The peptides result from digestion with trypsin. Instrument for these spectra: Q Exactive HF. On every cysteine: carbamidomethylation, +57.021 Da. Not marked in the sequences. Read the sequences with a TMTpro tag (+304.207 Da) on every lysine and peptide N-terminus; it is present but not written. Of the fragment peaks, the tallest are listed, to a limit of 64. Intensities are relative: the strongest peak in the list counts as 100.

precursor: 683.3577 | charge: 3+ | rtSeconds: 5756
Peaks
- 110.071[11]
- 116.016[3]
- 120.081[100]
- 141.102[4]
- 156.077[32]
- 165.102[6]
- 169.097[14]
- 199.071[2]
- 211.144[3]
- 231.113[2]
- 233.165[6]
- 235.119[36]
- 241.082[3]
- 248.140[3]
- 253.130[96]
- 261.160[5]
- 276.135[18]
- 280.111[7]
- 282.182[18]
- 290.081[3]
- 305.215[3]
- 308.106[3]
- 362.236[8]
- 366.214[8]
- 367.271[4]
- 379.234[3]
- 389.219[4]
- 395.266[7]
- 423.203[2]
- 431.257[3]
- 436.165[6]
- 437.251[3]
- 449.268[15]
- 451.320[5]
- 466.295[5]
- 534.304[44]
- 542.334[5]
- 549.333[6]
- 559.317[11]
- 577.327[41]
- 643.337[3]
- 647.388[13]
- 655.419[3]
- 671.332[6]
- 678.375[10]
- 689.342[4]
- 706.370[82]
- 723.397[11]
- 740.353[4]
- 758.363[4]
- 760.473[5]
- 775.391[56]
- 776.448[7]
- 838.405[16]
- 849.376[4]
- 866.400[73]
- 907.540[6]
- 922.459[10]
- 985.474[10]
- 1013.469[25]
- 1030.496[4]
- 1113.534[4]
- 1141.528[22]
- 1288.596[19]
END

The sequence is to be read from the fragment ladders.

The precursor m/z of 683.3577 at charge 3+ translates to a neutral mass of 2047.051 Da.

Reading from the C-terminal end, the y series starts at water plus a proton (19.018):
y1 156.077: +137.059 = H
y2 253.130: +97.053 = P
y3 366.214: +113.084 = L/I
y4 437.251: +71.037 = A
y5 534.304: +97.053 = P
y6 647.388: +113.084 = L/I
y7 760.473: +113.085 = L/I
y8 907.540: +147.067 = F
Gap from the last y ion to MH+: 1140.52 = a stretch of undetermined residues

b series, read from the N-terminus, starting from a proton (1.007):
b1 362.236: +361.229 = G with the terminal +304.21
b2 449.268: +87.032 = S
b3 577.327: +128.059 = Q
b4 706.370: +129.043 = E
b5 866.400: +160.030 = C(+57.02)
b6 1013.469: +147.069 = F
b7 1141.528: +128.059 = Q
b8 1288.596: +147.068 = F

The assignment is GSQECFQFILPALPH, and calculation gives its mass as 2047.052 Da. Note that the steps do not separate L from I.

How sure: secure
Fragment assignments: 110.071 is H immonium, 120.081 is F immonium, 141.102 is PA-CO internal, 156.077 is y(1), 169.097 is PA internal, 211.144 is LP internal, 233.165 is FI-CO internal, 235.119 is y(2)-H2O, 248.140 is FQ-CO internal, 253.130 is y(2), 261.160 is FI internal, 276.135 is FQ internal, 280.111 is CF-CO internal, 282.182 is LPA internal, 290.081 is EC internal, 305.215 is intact tag, 308.106 is CF internal, 362.236 is b(1), 366.214 is y(3), 379.234 is PALP internal, 389.219 is QFI internal, 395.266 is ILPA internal, 423.203 is FQF internal, 431.257 is b(2)-H2O, 436.165 is CFQ internal, 437.251 is y(4), 449.268 is b(2), 534.304 is y(5), 549.333 is a(3), 559.317 is b(3)-H2O, 577.327 is b(3), 647.388 is y(6), 678.375 is a(4), 689.342 is b(4)-NH3, 706.370 is b(4), 760.473 is y(7), 838.405 is a(5), 849.376 is b(5)-NH3, 866.400 is b(5), 907.540 is y(8), 985.474 is a(6), 1013.469 is b(6), 1113.534 is a(7), 1141.528 is b(7), 1288.596 is b(8)